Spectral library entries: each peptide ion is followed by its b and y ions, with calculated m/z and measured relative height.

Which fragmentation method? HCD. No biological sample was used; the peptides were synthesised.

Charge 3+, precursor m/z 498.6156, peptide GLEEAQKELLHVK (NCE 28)
866.546 : 6 y7,
738.451 : 7 y6,
662.367 : 100 y11(2+),
609.408 : 4 y5,
597.846 : 22 y10(2+),
533.324 : 10 y9(2+),
496.324 : 5 y4,
433.777 : 2 y7(2+),
383.240 : 7 y3,
300.155 : 1 b3,
246.181 : 7 y2,
171.113 : 16 b2,
147.113 : 8 y1

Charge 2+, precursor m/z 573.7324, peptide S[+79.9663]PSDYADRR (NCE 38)
795.374 : 5 y6,
680.347 : 6 y5,
490.233 : 97 y8(2+),
441.707 : 22 y7(2+),
398.191 : 18 y6(2+),
340.677 : 100 y5(2+),
331.220 : 31 y2,
175.119 : 40 y1

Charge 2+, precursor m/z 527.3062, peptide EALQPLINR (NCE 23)
853.525 : 3 y7,
740.441 : 13 y6,
612.383 : 100 y5,
515.330 : 2 y4,
442.230 : 14 b4,
427.266 : 5 y7(2+),
402.246 : 4 y3,
370.724 : 4 y6(2+),
314.171 : 7 b3,
306.695 : 3 y5(2+),
289.162 : 6 y2,
201.087 : 7 b2

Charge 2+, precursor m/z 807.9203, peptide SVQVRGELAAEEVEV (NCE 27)
1368.712 : 48 b13,
1269.643 : 81 b12,
1201.606 : 3 y11,
1140.601 : 51 b11,
1011.558 : 52 b10,
940.521 : 54 b9,
869.484 : 31 b8,
756.400 : 18 b7,
749.381 : 7 b14(2+),
684.859 : 13 b13(2+),
635.325 : 100 b12(2+),
627.357 : 2 b6,
604.282 : 2 y5,
570.804 : 64 b11(2+),
570.336 : 10 b5,
506.283 : 26 b10(2+),
475.240 : 3 y4,
470.764 : 13 b9(2+),
414.235 : 2 b4,
346.197 : 13 y3,
315.166 : 7 b3,
247.129 : 26 y2,
187.108 : 8 b2,
118.086 : 2 y1

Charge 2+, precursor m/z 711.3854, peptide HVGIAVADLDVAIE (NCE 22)
1274.710 : 5 b13,
1161.626 : 66 b12,
1090.589 : 18 b11,
991.521 : 14 b10,
944.494 : 4 y9,
876.494 : 4 b9,
648.383 : 3 b7,
637.859 : 47 b13(2+),
581.317 : 100 b12(2+),
577.346 : 4 b6,
545.798 : 59 b11(2+),
496.264 : 10 b10(2+),
438.751 : 3 b9(2+),
431.250 : 2 y4,
407.240 : 2 b4,
332.182 : 9 y3,
261.145 : 27 y2,
148.060 : 21 y1

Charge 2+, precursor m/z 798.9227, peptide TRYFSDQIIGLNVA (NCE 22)
1408.722 : 6 b12,
1294.679 : 20 b11,
1181.595 : 11 b10,
1124.573 : 47 b9,
1011.489 : 22 b8,
898.405 : 6 b7,
770.347 : 4 b6,
754.399 : 100 b13(2+),
704.865 : 36 b12(2+),
699.440 : 2 y7,
655.320 : 2 b5,
647.843 : 19 b11(2+),
591.301 : 13 b10(2+),
586.356 : 13 y6,
568.288 : 4 b4,
562.790 : 6 b9(2+),
506.248 : 4 b8(2+),
473.272 : 9 y5,
421.219 : 2 b3,
416.250 : 3 y4,
303.166 : 13 y3,
258.156 : 2 b2,
189.123 : 6 y2